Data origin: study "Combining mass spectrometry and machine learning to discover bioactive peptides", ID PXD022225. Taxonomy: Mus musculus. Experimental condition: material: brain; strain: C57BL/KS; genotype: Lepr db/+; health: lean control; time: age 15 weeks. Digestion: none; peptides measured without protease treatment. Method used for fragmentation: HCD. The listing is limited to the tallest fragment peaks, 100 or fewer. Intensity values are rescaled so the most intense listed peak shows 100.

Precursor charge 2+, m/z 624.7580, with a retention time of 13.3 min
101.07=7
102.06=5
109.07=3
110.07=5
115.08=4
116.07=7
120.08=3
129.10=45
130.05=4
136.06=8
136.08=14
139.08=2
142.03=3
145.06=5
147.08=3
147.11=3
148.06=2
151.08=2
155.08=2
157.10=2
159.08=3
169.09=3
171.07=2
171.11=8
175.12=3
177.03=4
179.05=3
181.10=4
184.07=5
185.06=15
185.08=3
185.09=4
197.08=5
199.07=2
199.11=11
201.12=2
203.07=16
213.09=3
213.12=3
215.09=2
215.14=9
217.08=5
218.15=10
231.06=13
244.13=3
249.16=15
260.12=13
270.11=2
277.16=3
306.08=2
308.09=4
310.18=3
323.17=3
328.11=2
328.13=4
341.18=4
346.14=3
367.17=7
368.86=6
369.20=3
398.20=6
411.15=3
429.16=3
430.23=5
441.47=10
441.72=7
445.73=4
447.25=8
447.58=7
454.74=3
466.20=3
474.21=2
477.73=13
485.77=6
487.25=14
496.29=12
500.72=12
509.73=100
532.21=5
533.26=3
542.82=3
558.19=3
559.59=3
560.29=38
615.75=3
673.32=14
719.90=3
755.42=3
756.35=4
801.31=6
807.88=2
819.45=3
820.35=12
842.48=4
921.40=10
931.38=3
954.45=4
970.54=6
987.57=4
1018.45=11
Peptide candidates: {"DDPTM(+15.99)GEGPDKA": "secure, 99%"}
Modified residues: oxidation on M5
Molecular formula: C49H77N13O23S
Monoisotopic mass: 1247.4976 Da
Share of listed intensity explained: 40%
Bonds covered: 7 of 11
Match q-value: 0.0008
Source protein: Syntaxin-binding protein 1 (Stxbp1, O08599)
Protein positions: 215-226
Order not fixed by the main ion series: G6-E7, P9-D10, K11-A12
Annotated peaks:
- E immonium, 102.06
- y2-NH3, 201.12
- a2, 203.07
- y2, 218.15
- b2, 231.06
- int GPD, 270.11
- b3, 328.11
- int PTM(+15.99)-H2O, 328.13
- int PDK, 341.18
- int PTM(+15.99), 346.14
- int GPDK, 398.20
- b4-H2O, 411.15
- b4, 429.16
- y4, 430.23
- y10-CH4SO++, 477.73
- y5, 487.25
- y10-H2O++, 500.72
- y10++, 509.73
- int PTM(+15.99)GE, 532.21
- b5-H2O, 558.19
- precursor-H2O++, 615.75
- y7, 673.32
- y8-CH4SO, 756.35
- y8, 820.35
- y9, 921.40
- y10-CH4SO, 954.45
- y10, 1018.45